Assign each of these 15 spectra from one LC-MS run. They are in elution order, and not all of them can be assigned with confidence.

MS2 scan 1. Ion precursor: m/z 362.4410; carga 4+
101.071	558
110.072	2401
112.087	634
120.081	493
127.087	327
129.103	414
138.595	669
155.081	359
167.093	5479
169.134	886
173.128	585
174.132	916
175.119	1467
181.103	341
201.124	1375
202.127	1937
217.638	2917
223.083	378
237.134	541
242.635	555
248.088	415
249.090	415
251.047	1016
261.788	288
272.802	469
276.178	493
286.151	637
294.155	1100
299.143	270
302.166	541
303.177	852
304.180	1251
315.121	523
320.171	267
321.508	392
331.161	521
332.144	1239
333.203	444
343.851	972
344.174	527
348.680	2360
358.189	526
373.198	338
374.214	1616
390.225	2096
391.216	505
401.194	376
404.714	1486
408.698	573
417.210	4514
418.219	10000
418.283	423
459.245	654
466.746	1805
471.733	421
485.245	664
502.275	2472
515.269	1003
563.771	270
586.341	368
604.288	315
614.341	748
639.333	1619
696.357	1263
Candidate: RFGGPVH(+57.02)HQAQR (prob. 0.55); alternatively RFGGPVHH(+57.02)QAQR (prob. 0.20)
Too few site-determining ions to place the modification firmly.
Annotated peaks, assuming the first: b4+ 418.219 | y6++ 417.210 | y4+ 502.275 | imm H 110.072 | a4+ 390.225 | y7++ 466.746 | y5+ 639.333 | y3+ 374.214 | b7++ 404.714 | y1+ 175.119 | b2+ 304.180 | internal H(+57.02)H 332.144 | internal VH(+57.02) 294.155 | b5+ 515.269 | y8+++ 343.851 | y2+ 303.177 | b6+ 614.341 | y4-NH3+ 485.245 | y2-NH3+ 286.151 | imm R-NH3 112.087 | y6-NH3++ 408.698 | imm Q 101.071 | b3-NH3+ 344.174 | prec-NH3++++ 358.189 | imm F 120.081 | a2+ 276.178 | a3+ 333.203 | b4-NH3+ 401.194 | internal GP 155.081 | b3++ 181.103 | internal GP-CO 127.087 | y10-NH3++ 563.771 | y5++ 320.171

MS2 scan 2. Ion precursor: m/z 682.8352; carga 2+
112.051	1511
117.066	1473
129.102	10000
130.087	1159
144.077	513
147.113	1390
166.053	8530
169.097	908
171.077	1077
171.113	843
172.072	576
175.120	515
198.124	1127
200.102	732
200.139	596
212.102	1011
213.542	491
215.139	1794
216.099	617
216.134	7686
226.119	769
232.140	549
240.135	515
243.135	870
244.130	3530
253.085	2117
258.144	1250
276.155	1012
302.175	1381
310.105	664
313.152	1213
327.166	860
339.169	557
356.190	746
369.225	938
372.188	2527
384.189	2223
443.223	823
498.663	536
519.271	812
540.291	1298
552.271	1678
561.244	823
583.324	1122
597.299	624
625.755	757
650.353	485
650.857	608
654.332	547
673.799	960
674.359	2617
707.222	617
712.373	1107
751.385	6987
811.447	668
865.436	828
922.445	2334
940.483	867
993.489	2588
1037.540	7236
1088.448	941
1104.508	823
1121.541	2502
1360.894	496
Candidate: (+57.02)-SVQAGNPGGPGPGGR (prob. 0.70)
Annotated peaks: a2+ 216.134 | y9+ 751.385 | b2+ 244.130 | y12+ 993.489 | b3+ 372.188 | y13+ 1121.541 | b10+ 922.445 | a1+ 117.066 | y6+ 540.291 | internal PGG 212.102 | y10+ 865.436 | y13-NH3+ 1104.508 | b4+ 443.223 | b2-H2O+ 226.119 | internal VQAG 356.190 | y7+ 597.299 | y2+ 232.140 | y8+ 654.332 | y1+ 175.120

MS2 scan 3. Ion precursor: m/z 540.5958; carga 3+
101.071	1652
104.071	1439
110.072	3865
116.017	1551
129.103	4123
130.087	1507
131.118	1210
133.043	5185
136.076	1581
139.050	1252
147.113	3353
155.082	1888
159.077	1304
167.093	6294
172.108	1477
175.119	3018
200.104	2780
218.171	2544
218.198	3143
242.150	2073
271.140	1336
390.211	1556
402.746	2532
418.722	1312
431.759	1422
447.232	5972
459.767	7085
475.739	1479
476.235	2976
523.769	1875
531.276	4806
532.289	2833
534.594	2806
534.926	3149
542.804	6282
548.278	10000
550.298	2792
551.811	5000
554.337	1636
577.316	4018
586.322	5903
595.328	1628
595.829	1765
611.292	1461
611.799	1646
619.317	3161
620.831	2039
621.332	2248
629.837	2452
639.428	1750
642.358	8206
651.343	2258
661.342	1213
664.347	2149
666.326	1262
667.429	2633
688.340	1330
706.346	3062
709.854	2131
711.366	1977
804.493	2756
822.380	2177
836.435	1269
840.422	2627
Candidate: QAAQC(+57.02)PQH(+57.02)PGEALR (prob. 0.75)
Annotated peaks: y6+ 642.358 | imm C(cam) 133.043 | y9++ 531.276 | imm H 110.072 | prec-H2O+++ isotope 534.926 | y1+ 175.119 | prec-H2O+++ 534.594 | b2+ 200.104 | a1+ 101.071 | y10++ isotope 611.799 | a2+ 172.108 | y10++ 611.292 | b3+ 271.140 | y7++ 418.722 | y7+ 836.435

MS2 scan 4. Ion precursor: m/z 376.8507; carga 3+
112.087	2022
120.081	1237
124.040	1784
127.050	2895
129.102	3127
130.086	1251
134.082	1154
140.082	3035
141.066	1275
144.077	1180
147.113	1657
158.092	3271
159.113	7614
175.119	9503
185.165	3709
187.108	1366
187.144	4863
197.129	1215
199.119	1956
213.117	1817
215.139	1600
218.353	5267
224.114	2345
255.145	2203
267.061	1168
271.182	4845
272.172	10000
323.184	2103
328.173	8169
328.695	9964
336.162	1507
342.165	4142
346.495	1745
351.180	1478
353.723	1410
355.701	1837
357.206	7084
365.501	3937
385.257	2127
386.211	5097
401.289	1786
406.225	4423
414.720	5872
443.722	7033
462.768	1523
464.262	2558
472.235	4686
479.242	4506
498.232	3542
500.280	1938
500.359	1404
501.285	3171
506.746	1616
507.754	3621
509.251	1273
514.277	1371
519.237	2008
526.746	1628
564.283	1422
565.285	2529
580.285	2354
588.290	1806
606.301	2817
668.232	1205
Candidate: (+57.02)-NADDDRIPR (prob. 0.55); alternatively NADD(+57.02)DRIPR (prob. 0.05); alternatively NADDD(+57.02)RIPR (prob. 0.05); alternatively NAD(+57.02)DDRIPR (prob. 0.05)
Too few site-determining ions to place the modification firmly.
Annotated peaks, assuming the first: y2+ 272.172 | y5++ 328.695 | y1+ 175.119 | y7++ 443.722 | y6++ 386.211 | y4++ 271.182 | y8++ 479.242 | y1-NH3+ 158.092 | y2-NH3+ 255.145 | y3+ 385.257 | imm R-NH3 112.087 | a1+ 144.077

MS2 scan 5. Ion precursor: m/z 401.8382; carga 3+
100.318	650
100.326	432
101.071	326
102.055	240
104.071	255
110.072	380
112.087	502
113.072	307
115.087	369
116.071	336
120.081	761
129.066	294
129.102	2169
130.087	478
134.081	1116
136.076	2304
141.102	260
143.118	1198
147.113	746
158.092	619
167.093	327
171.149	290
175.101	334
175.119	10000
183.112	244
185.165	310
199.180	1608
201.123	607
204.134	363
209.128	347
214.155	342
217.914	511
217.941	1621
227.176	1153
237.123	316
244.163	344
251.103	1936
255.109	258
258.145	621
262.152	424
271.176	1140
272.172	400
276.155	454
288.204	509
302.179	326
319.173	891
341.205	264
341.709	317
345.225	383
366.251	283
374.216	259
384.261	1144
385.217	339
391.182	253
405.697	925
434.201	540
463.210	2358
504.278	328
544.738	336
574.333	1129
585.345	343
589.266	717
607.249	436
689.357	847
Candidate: DYDRGYD(+57.02)SR (prob. 0.75)
Annotated peaks: y1+ 175.119 | y7++ 463.210 | imm Y 136.076 | a2+ 251.103 | y6++ 405.697 | y1-NH3+ 158.092 | y3+ 434.201 | imm R-NH3 112.087 | b5+ 607.249 | y2+ 262.152 | y8++ 544.738

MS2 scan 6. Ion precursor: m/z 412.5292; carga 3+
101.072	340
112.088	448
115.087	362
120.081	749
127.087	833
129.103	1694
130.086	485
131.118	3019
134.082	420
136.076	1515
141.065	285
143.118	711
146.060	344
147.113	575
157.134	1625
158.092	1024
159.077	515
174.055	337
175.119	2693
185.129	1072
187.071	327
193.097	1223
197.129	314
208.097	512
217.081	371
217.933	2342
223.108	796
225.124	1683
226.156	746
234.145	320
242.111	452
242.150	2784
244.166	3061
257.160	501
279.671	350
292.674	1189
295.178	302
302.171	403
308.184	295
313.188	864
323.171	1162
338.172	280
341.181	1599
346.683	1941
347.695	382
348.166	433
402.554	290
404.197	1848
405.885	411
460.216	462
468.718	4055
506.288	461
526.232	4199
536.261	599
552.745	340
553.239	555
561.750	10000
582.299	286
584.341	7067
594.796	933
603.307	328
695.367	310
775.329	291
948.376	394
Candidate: IADEDRGNW(+3.99)R (prob. 0.90)
PTMs: oxidation to kynurenine on W9 | Intensity explained: 42% | Species: Homo sapiens | Order taken from the database: G7-W9
Annotated peaks: y9++ 561.750 | y8++ 526.232 | y7++ 468.718 | y1+ 175.119 | y5++ 346.683 | y6++ 404.197 | a2+ 157.134 | b2+ 185.129 | y1-NH3+ 158.092 | y4+ 536.261 | y9-NH3++ 553.239 | internal AD-CO 159.077 | imm R-NH3 112.088 | y2-NH3+ 348.166 | y9-H2O++ 552.745 | internal AD 187.071 | y5-NH3++ 338.172

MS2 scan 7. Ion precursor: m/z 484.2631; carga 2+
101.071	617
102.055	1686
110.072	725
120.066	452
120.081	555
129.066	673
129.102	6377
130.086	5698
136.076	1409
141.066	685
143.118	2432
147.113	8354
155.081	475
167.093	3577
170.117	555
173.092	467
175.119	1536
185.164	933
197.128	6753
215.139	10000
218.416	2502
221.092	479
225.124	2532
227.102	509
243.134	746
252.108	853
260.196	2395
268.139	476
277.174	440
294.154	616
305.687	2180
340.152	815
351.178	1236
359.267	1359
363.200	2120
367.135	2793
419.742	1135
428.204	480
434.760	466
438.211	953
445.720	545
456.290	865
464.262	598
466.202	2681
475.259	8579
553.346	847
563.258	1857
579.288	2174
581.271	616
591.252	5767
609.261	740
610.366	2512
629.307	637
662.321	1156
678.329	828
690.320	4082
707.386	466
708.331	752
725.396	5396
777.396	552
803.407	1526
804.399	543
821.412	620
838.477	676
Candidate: ELDGH(+57.02)VLK (prob. 0.75)
Annotated peaks: a2+ 215.139 | prec-H2O++ 475.259 | y1+ 147.113 | y1-H2O+ 129.102 | b5-H2O+ 591.252 | y1-NH3+ 130.086 | y6+ 725.396 | b6-H2O+ 690.320 | internal DGH(+57.02) 367.135 | internal DGH(+57.02)V 466.202 | b2-H2O+ 225.124 | y5+ 610.366 | y2+ 260.196 | y5++ 305.687 | y6++ 363.200 | a1+ 102.055 | b7-H2O+ 803.407 | y3+ 359.267 | internal GH(+57.02)V 351.178 | y7++ 419.742 | internal GH(+57.02) 252.108 | y4+ 553.346 | b3-H2O+ 340.152 | b6+ 708.331 | b2+ 243.134 | b5+ 609.261 | imm H 110.072 | y7+ 838.477 | b7+ 821.412 | a5+ 581.271 | internal H(+57.02)V 294.154 | internal GH(+57.02)VL 464.262 | y6-H2O+ 707.386 | y4++ 277.174

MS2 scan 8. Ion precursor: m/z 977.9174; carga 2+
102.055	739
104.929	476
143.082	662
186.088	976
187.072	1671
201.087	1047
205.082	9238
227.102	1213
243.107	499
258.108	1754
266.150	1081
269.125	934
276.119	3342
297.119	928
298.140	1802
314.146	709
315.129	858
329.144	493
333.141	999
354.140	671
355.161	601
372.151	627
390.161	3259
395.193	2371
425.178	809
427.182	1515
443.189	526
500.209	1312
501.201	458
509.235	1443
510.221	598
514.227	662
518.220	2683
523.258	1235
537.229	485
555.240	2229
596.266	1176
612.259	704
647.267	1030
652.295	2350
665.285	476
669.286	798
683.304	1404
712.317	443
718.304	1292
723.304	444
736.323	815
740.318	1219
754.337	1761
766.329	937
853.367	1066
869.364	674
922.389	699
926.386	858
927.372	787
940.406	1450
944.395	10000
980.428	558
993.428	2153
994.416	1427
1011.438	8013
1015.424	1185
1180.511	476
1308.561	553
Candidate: AADPPAENSSAPEAEQGGAE(+57.02) (prob. 0.90)
PTMs: carbamidomethylation on E20 | Intensity explained: 84% | Species: Homo sapiens | Order taken from the database: P5-A6, P12-E13
Annotated peaks: y9+ 944.395 | y1+ 205.082 | b11+ 1011.438 | y2+ 276.119 | y4+ 390.161 | y5+ 518.220 | internal PPAE 395.193 | b7+ 652.295 | internal PEAEQ 555.240 | b11-H2O+ 993.428 | internal PAE 298.140 | b3+ 258.108 | y1-H2O+ 187.072 | internal PEAE 427.182 | b10+ 940.406 | internal PPAEN 509.235 | b11-NH3+ 994.416 | y5-H2O+ 500.209 | y7+ 718.304 | b6+ 523.258 | internal PE 227.102 | y10+ 1015.424 | internal PPAENS 596.266 | internal PPA 266.150 | b9+ 853.367 | internal AE 201.087 | y6+ 647.267 | y3+ 333.141 | internal QG 186.088 | b8+ 766.329 | y9-H2O+ 926.386 | y3-H2O+ 315.129 | y9-NH3+ 927.372 | imm E 102.055 | internal QGGA 314.146 | internal PEAEQG 612.259 | b10-H2O+ 922.389 | b2+ 143.082 | y4-H2O+ 372.151 | b4+ 355.161 | b14+ 1308.561 | internal QGG 243.107 | internal AEQ 329.144

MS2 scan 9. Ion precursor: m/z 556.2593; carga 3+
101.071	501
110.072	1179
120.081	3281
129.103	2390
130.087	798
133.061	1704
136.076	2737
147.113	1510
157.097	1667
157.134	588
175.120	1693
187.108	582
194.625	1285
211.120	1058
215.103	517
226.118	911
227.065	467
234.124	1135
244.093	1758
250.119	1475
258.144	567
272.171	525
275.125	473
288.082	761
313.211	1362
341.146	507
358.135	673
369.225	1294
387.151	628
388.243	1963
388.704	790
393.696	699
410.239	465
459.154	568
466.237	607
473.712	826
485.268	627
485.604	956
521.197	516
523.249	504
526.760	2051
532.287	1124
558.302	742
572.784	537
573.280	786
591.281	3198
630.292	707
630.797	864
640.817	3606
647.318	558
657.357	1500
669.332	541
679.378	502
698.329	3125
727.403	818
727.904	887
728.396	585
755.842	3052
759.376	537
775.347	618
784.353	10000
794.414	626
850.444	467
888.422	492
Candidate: unidentified

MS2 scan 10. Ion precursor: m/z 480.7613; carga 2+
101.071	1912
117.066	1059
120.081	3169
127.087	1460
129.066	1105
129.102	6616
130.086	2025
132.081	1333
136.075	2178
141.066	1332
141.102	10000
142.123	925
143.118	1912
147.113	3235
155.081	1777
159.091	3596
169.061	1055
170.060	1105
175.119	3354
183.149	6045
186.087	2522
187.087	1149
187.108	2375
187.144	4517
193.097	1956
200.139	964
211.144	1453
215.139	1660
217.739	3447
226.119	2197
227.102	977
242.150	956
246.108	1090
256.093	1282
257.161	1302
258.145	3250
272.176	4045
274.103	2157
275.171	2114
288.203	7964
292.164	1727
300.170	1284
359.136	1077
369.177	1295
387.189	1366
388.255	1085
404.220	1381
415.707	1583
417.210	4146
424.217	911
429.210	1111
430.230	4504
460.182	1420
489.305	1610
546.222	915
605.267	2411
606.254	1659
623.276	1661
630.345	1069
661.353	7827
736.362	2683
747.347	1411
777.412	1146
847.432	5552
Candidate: IWD(+57.02)TLQK (prob. 0.90)
PTMs: carbamidomethylation on D3 | Intensity explained: 34% | Species: Homo sapiens | Order taken from the database: none
Annotated peaks: y5+ 661.353 | y1-H2O+ 129.102 | y6+ 847.432 | a2+ 272.176 | imm W 159.091 | y2-NH3+ 258.145 | y1+ 147.113 | y2+ 275.171 | y1-NH3+ 130.086 | imm Q 101.071 | y4+ 489.305 | y6-NH3++ 415.707 | internal WD(+57.02)T 460.182 | internal D(+57.02)TL 387.189 | y2-H2O+ 257.161 | internal D(+57.02)TL-H2O 369.177 | b2+ 300.170 | y3+ 388.255 | y6++ 424.217

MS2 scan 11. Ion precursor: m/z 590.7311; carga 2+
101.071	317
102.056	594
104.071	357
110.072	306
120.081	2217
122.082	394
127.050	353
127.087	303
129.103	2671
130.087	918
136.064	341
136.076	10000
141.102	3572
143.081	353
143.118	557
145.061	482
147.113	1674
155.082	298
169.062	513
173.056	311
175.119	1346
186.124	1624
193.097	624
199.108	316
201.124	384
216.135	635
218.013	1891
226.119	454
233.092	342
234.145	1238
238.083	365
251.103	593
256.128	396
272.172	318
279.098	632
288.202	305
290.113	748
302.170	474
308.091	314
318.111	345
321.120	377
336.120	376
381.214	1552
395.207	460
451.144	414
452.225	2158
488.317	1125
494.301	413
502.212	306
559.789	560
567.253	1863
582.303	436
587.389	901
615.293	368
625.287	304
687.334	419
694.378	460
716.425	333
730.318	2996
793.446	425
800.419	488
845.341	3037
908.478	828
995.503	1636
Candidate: DGYDYD(+57.02)GYR (prob. 0.50)
Annotated peaks: imm Y 136.076 | y6+ 845.341 | y5+ 730.318 | y4+ 567.253 | y1+ 175.119 | a2+ 145.061 | y3+ 395.207 | b4+ 451.144 | b3+ 336.120 | b3-H2O+ 318.111 | b2+ 173.056

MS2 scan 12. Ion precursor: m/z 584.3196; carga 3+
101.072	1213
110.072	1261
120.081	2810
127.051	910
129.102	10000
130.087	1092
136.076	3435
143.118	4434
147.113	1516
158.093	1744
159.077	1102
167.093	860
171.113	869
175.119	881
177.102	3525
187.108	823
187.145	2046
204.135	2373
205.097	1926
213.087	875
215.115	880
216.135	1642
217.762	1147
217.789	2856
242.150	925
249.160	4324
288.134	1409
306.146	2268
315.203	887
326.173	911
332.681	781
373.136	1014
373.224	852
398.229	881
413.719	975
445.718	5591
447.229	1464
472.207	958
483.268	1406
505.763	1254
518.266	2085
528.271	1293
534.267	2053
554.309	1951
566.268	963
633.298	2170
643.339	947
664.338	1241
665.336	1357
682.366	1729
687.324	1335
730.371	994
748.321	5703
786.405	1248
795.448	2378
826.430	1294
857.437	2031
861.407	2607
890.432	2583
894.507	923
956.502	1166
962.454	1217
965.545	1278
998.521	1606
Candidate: SKVDE(+57.02)AVAVLQAHQAK (prob. 0.40); alternatively SKVD(+57.02)EAVAVLQAHQAK (prob. 0.35)
Too few site-determining ions to place the modification firmly.
Annotated peaks, assuming the first: y1-H2O+ 129.102 | y7+ 795.448 | b8+ 857.437 | y5+ 554.309 | y6+ 682.366 | b2+ 216.135 | y1+ 147.113 | y4+ 483.268 | y6-NH3+ 665.336 | b6+ 687.324 | y9+ 965.545 | imm H 110.072 | b7+ 786.405 | imm Q 101.072 | b9+ 956.502 | y1-NH3+ 130.087 | internal DE(+57.02)A 373.136 | internal VDE(+57.02)A 472.207 | internal AVA 242.150 | y8+ 894.507 | b3+ 315.203 | y7++ 398.229

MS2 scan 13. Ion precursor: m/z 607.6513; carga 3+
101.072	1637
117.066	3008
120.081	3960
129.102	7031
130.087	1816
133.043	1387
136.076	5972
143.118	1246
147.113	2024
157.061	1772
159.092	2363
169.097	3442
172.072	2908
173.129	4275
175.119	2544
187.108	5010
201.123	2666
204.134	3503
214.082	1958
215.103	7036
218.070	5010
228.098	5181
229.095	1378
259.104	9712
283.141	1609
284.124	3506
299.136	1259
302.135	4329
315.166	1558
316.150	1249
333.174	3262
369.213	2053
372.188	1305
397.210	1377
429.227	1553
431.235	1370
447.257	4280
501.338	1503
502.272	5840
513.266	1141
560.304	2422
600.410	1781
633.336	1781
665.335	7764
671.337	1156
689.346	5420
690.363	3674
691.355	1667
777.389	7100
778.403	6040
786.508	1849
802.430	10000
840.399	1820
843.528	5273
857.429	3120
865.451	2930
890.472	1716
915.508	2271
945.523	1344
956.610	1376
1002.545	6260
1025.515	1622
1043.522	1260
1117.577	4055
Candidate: (+57.02)-NGFRPLDVSLYAQQR (prob. 0.65); alternatively NGFRPLD(+57.02)VSLYAQQR (prob. 0.20)
Too few site-determining ions to place the modification firmly.
Annotated peaks, assuming the first: y5+ 665.335 | imm Y 136.076 | y4+ 502.272 | internal DVS 302.135 | imm F 120.081 | internal DVS-H2O 284.124 | y5++ 333.174 | b7+ 857.429 | y7+ 865.451 | b1+ 172.072 | y1+ 175.119 | b7-NH3+ 840.399 | imm Q 101.072 | b9-H2O+ 1025.515 | b5++ 315.166 | b2+ 229.095 | y3+ 431.235 | b9+ 1043.522 | b9-H2O++ 513.266

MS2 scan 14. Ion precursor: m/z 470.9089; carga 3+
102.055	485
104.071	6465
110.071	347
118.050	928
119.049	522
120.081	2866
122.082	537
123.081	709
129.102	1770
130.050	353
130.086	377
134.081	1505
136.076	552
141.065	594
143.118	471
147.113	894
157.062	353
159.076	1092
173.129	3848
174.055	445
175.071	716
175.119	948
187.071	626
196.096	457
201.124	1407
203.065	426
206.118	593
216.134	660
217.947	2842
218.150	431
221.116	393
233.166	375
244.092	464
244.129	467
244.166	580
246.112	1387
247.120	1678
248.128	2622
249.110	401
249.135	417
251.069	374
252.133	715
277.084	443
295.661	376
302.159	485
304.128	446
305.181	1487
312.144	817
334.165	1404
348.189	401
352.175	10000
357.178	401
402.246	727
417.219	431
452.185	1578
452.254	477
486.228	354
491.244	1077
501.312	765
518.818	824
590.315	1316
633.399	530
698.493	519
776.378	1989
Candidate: SLFSSIGEVE(+57.02)SAK (prob. 0.90)
PTMs: carbamidomethylation on E10 | Intensity explained: 27% | Species: Homo sapiens | Order taken from the database: S1-L2, S4-I6, G7-E8
Annotated peaks: a2+ 173.129 | imm F 120.081 | y7+ 776.378 | y1-H2O+ 129.102 | y3+ 305.181 | b2+ 201.124 | y5+ 590.315 | y4+ 491.244 | y1+ 147.113 | imm E 102.055 | b4-H2O+ 417.219 | y2+ 218.150 | b3+ 348.189 | y1-NH3+ 130.086 | y5++ 295.661

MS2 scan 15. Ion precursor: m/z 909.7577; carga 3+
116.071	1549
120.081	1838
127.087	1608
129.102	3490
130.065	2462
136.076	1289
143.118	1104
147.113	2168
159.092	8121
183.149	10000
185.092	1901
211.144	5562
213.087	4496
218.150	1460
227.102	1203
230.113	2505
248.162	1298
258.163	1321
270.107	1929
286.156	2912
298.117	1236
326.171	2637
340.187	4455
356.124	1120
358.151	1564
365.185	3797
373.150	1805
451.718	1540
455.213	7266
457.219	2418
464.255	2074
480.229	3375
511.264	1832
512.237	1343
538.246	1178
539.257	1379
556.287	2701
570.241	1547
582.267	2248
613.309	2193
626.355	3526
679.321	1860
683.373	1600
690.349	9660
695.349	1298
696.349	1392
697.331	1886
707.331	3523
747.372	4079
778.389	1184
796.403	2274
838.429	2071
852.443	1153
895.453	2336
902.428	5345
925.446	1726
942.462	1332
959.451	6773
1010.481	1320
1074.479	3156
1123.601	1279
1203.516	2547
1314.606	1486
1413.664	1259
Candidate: VWGNVGTVEWADPIEDPDPE(+57.02)VM(+15.99)AK (prob. 0.25); alternatively VWGNVGTVEWADPIEDPD(+57.02)PEVM(+15.99)AK (prob. 0.25); alternatively VWGNVGTVEWADPIED(+57.02)PDPEVM(+15.99)AK (prob. 0.20)
Too few site-determining ions to place the modification firmly.
Annotated peaks, assuming the first: imm W 159.092 | internal DPIE 455.213 | y8+ 959.451 | internal PIE 340.187 | y6+ 747.372 | y3+ 365.185 | y12++ 707.331 | y1-H2O+ 129.102 | y8++ 480.229 | y9+ 1074.479 | b2+ 286.156 | b5+ 556.287 | internal DPI 326.171 | y10+ 1203.516 | b4+ 457.219 | y8-CH4SO+ 895.453 | b8-NH3+ 796.403 | b6+ 613.309 | y1+ 147.113 | y4+ 464.255 | b7-NH3+ 697.331 | internal WAD 373.150 | b9-NH3+ 925.446 | y6-CH4SO+ 683.373 | internal WGN 358.151 | b12+ 1314.606 | y2+ 218.150 | b7-H2O+ 696.349 | b5-NH3+ 539.257 | b9+ 942.462 | a2+ 258.163 | y9-CH4SO+ 1010.481 | y12+ 1413.664

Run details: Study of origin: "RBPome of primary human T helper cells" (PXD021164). Taxonomy: Homo sapiens. The study maps RNA-binding proteins (the RBPome) of primary T helper cells by UV crosslinking followed by oligo-dT RNA interactome capture and orthogonal organic phase separation. This human RNA interactome capture subset compares UV-crosslinked with non-crosslinked CD4+ T cell blasts cultured under TH0 conditions from separate donors, plus one induced regulatory T cell sample. Sample details: material: CD4+ T helper cells (TH0 culture); treatment: UV crosslinking; extract: oligo-dT RNA interactome capture eluate, RNase treated. Protease for the digest: trypsin. The instrument in this experiment was Q Exactive HF; ions were fragmented by HCD.